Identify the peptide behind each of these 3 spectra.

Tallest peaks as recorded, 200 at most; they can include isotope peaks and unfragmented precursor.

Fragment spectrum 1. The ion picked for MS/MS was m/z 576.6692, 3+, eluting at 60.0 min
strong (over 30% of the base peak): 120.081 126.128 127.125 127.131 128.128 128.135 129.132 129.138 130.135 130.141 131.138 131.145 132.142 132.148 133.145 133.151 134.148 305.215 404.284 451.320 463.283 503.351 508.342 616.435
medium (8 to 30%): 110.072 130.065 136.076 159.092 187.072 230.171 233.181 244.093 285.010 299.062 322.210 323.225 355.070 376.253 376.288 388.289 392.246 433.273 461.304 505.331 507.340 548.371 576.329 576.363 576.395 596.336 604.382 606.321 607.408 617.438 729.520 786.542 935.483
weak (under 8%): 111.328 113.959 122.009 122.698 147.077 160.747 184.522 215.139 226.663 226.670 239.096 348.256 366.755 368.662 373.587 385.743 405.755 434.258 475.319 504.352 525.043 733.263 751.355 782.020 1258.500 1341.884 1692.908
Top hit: [TMTpro]-VVLLGEGC[Methylthio]VGK[TMTpro]
Conf.: 99%
Alternative assignments: none in contention
Elemental formula: C64[13C]14H136N14[15N]4O20S2 | Calculated monoisotopic mass: 1726.9971 Da | Matched intensity: 69% | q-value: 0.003 | Organism: Homo sapiens
Fragment ions: 126.128 -> tag reporter; 127.125 -> tag reporter; 127.131 -> tag reporter; 128.128 -> tag reporter; 128.135 -> tag reporter; 129.132 -> tag reporter; 129.138 -> tag reporter; 130.135 -> tag reporter; 130.141 -> tag reporter; 131.138 -> tag reporter; 131.145 -> tag reporter; 132.142 -> tag reporter; 132.148 -> tag reporter; 133.145 -> tag reporter; 133.151 -> tag reporter; 134.148 -> tag reporter; 244.093 -> GEG internal; 305.215 -> intact tag; 376.288 -> a1; 404.284 -> b1; 451.320 -> y1; 503.351 -> b2; 504.352 -> b2 isotope; 508.342 -> y2; 607.408 -> y3; 616.435 -> b3; 617.438 -> b3 isotope; 729.520 -> b4; 786.542 -> b5

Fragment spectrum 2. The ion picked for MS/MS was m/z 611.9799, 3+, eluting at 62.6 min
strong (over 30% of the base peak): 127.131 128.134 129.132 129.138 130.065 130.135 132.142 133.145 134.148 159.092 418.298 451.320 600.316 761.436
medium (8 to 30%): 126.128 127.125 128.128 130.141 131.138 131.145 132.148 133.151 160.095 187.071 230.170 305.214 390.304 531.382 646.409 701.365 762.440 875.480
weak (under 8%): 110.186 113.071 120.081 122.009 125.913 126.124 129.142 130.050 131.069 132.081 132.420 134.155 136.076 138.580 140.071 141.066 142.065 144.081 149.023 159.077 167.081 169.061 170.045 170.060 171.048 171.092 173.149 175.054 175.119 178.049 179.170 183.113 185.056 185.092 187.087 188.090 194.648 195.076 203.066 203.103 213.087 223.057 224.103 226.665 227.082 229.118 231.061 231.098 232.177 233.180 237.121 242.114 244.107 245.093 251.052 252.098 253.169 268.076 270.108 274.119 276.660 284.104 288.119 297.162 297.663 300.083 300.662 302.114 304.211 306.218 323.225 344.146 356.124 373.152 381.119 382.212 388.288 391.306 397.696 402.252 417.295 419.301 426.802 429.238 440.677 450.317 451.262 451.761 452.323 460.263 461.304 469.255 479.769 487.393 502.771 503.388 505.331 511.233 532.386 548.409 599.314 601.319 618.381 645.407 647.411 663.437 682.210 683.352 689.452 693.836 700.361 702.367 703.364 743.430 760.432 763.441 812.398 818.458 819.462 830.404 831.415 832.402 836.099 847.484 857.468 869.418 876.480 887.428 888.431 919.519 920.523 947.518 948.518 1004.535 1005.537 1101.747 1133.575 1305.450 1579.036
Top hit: [TMTpro]-ILDDWGETC[Methylthio]K[TMTpro]
Conf.: 99%
Alternative assignments: none in contention
Elemental formula: C68[13C]14H130N14[15N]4O24S2 | Calculated monoisotopic mass: 1832.9298 Da | Matched intensity: 80% | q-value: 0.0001 | Organism: Homo sapiens
Fragment ions: 126.124 -> tag reporter; 126.128 -> tag reporter; 127.125 -> tag reporter; 127.131 -> tag reporter; 128.128 -> tag reporter; 128.134 -> tag reporter; 129.132 -> tag reporter; 129.138 -> tag reporter; 129.142 -> tag reporter; 130.135 -> tag reporter; 130.141 -> tag reporter; 131.138 -> tag reporter; 131.145 -> tag reporter; 132.142 -> tag reporter; 132.148 -> tag reporter; 133.145 -> tag reporter; 133.151 -> tag reporter; 134.148 -> tag reporter; 134.155 -> tag reporter; 159.077 -> GE-CO internal; 159.092 -> immonium W; 160.095 -> immonium W isotope; 169.061 -> GE-H2O internal; 187.071 -> GE internal; 203.066 -> DD-CO internal; 203.103 -> ET-CO internal; 213.087 -> ET-H2O internal; 223.057 -> TC[Methylthio]-CO internal; 229.118 -> LD internal; 231.061 -> DD internal; 231.098 -> ET internal; 244.107 -> WG internal; 251.052 -> TC[Methylthio] internal; 270.108 -> GET-H2O internal; 274.119 -> DW-CO internal; 288.119 -> GET internal; 300.662 -> y2++; 302.114 -> DW internal; 305.214 -> intact tag; 306.218 -> intact tag isotope; 344.146 -> LDD internal; 373.152 -> WGE internal; 390.304 -> a1; 391.306 -> a1 isotope; 418.298 -> b1; 419.301 -> b1 isotope; 451.320 -> y1; 452.323 -> y1 isotope; 503.388 -> a2; 531.382 -> b2; 532.386 -> b2 isotope; 600.316 -> y2; 601.319 -> y2 isotope; 646.409 -> b3; 647.411 -> b3 isotope; 683.352 -> y3-H2O; 701.365 -> y3; 702.367 -> y3 isotope; 743.430 -> b4-H2O; 761.436 -> b4; 762.440 -> b4 isotope; 763.441 -> b4 2nd isotope; 812.398 -> y4-H2O; 830.404 -> y4; 831.415 -> y4 isotope; 869.418 -> y5-H2O; 887.428 -> y5; 888.431 -> y5 isotope; 919.519 -> a5; 920.523 -> a5 isotope; 947.518 -> b5; 948.518 -> b5 isotope; 1004.535 -> b6; 1005.537 -> b6 isotope; 1133.575 -> b7

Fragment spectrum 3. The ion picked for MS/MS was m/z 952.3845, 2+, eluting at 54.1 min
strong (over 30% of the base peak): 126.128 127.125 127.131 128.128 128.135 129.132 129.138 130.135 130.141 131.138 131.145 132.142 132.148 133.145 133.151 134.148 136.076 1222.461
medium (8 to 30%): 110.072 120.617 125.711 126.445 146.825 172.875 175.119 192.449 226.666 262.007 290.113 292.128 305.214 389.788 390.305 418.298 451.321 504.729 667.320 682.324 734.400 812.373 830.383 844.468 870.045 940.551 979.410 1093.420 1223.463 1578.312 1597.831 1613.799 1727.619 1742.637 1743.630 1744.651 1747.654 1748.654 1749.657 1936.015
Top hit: [TMTpro]-IC[Methylthio]DEC[Methylthio]NYGSYQGR
Conf.: 99%
Alternative assignments: none in contention
Elemental formula: C71[13C]7H119N19[15N]2O26S4 | Calculated monoisotopic mass: 1902.7694 Da | Matched intensity: 82% | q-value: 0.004 | Organism: Homo sapiens
Fragment ions: 126.128 -> tag reporter; 127.125 -> tag reporter; 127.131 -> tag reporter; 128.128 -> tag reporter; 128.135 -> tag reporter; 129.132 -> tag reporter; 129.138 -> tag reporter; 130.135 -> tag reporter; 130.141 -> tag reporter; 131.138 -> tag reporter; 131.145 -> tag reporter; 132.142 -> tag reporter; 132.148 -> tag reporter; 133.145 -> tag reporter; 133.151 -> tag reporter; 134.148 -> tag reporter; 136.076 -> immonium Y; 175.119 -> y1; 292.128 -> YQ internal; 305.214 -> intact tag; 390.305 -> a1; 418.298 -> b1; 667.320 -> y6; 682.324 -> b3; 812.373 -> y7-H2O; 830.383 -> y7; 1093.420 -> y9; 1222.461 -> y10; 1223.463 -> y10 isotope

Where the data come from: The sample analysed here came from Homo sapiens. Recorded for this sample: strain: LNCaP; material: nuclear lysate. The protease here was trypsin. Spectra from Orbitrap Exploris 480, fragmentation method HCD.